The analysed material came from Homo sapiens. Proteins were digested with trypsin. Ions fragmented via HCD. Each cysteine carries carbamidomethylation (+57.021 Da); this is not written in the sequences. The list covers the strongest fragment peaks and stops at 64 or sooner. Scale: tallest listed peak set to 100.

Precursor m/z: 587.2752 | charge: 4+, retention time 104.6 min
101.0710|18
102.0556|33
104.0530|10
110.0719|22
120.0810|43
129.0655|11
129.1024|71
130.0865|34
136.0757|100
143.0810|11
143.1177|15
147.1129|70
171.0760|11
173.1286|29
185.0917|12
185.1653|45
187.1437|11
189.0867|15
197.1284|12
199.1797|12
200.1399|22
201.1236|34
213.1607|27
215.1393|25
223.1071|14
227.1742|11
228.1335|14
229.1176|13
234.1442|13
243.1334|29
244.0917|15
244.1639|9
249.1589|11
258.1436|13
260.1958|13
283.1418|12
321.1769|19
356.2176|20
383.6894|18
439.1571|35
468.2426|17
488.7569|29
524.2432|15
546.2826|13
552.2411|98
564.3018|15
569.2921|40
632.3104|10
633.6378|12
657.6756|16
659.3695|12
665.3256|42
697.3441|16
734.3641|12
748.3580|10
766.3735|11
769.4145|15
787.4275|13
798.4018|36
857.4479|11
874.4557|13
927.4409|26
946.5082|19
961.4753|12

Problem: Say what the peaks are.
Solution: 147.1129 (y1 +K), 234.1442 (y2 +S), 321.1769 (y3 +S), 468.2426 (y4 +F), 569.2921 (y5 +T), 798.4018 (y7 +TQ), 927.4409 (y8 +E), 439.1571 (b4), 552.2411 (b5 +I), 665.3256 (b6 +I), 766.3735 (b7 +T), 383.6894 (b7²⁺), 129.1024 (y1-H2O), 130.0865 (y1-NH3), 748.3580 (b7-H2O), 524.2432 (a5), 171.0760 (internal-TS-H2O), 187.1437 (internal-IT-CO), 189.0867 (internal-TS), 197.1284 (internal-IT-H2O), 199.1797 (internal-II-CO), 215.1393 (internal-IT), 227.1742 (internal-II), 243.1334 (internal-EI), 356.2176 (internal-EII), 101.0710 (imm Q), 102.0556 (imm E), 110.0719 (imm H), 120.0810 (imm F), 136.0757 (imm Y)

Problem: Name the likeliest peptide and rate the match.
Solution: HGDEIITSTTSNYETQTFSSK
Probability correct: 99%

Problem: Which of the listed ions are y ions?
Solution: y1, y2, y3, y4, y5, y7 and y8.

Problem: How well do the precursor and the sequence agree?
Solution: The m/z should be 587.2738 in theory, so the error is +2.5 ppm.

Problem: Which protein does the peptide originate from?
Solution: Pre-mRNA-processing-splicing factor 8 (PRPF8, Q6P2Q9), residues 2050 to 2070.

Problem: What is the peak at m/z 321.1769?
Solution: The peak at m/z 321.1769 is the ion y3, which here means the last 3 residues (SSK), charge 1+.